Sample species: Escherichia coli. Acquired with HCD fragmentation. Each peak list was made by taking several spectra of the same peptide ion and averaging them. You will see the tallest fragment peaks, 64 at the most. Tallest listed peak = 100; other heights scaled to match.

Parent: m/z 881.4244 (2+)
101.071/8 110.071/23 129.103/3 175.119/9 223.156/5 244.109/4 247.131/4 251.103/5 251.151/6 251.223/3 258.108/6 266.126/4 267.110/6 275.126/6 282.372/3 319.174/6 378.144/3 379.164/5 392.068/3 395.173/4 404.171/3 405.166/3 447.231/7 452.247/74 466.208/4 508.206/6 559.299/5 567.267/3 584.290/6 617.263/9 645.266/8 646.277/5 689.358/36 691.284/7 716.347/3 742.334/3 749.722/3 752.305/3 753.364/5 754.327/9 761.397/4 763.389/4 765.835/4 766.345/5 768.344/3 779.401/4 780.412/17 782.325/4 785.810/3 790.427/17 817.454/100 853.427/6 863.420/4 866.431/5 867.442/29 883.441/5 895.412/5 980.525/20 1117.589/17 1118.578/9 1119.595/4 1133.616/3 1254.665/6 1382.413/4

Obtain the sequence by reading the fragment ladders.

Precursor at m/z 881.4244 and 2+, hence neutral mass 1760.834 Da.

Series: y; read from: C-terminus; start: water plus a proton (19.018):
y1 175.119: +156.101 = R
y3 319.174: +144.055 = maybe G + S; order not shown
y4 447.231: +128.057 = Q
y5 584.290: +137.059 = H
y7 780.412: +196.122 = maybe P + V; order not shown
y8 867.442: +87.030 = S
y9 980.525: +113.083 = L/I
y10 1117.589: +137.064 = H
The last y ion falls 644.25 short of MH+, which corresponds to a stretch that the mass alone does not identify

b series (read from the N-terminus; start 1.007, a proton):
b2 251.103: +250.096 = maybe C + F, or S + Y; order not shown
b3 379.164: +128.061 = Q
b4 508.206: +129.042 = E
b5 645.266: +137.060 = H
b6 782.325: +137.059 = H
b7 895.412: +113.087 = L/I

Reading, N- to C-terminus: [250.096]QEHHLS[196.122]HQ[144.055]R (unresolved stretches are given as masses). Read L as L or I.

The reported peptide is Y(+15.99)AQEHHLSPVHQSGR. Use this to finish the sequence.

Y(+15.99)A weighs 250.095, for the gap of 250.096.
PV weighs 196.121, for the gap of 196.122.
SG weighs 144.053, for the gap of 144.055.
The peptide's calculated mass is 1760.834 Da.

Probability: 99%
Ions assigned: immonium Q = 101.071, immonium H = 110.071, y1 = 175.119, b2 = 251.103, y3 = 319.174, b3 = 379.164, internal QEH = 395.173, internal EHH = 404.171, y4 = 447.231, internal AQEH = 466.208, b4 = 508.206, y10++ = 559.299, y5-NH3 = 567.267, y5 = 584.290, a5 = 617.263, b5 = 645.266, b5 isotope = 646.277, a6 = 754.327, y7-NH3 = 763.389, y7 = 780.412, b6 = 782.325, y8 = 867.442, b7 = 895.412, y9 = 980.525, y10 = 1117.589, y10 isotope = 1118.578, y10 2nd isotope = 1119.595